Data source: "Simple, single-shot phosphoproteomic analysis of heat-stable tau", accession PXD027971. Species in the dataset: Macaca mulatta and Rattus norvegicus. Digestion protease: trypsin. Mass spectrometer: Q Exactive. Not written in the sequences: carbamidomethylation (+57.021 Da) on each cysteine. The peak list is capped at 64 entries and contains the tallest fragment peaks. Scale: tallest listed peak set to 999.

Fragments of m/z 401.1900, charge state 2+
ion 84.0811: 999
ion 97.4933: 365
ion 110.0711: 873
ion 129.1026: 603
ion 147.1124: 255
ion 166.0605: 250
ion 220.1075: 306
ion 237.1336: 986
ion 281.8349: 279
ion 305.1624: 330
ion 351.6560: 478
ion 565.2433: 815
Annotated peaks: 84.08 [Imm-K-NH3], 237.13 [b2], 110.07 [Imm-H], 565.24 [y5], 129.10 [y1-H2O], 351.66 [y6(2+)], 147.11 [y1]
Peptide call: VHSESDK
Posterior probability: 99%
Error: -1.2 ppm
Bond coverage: 3 of 6
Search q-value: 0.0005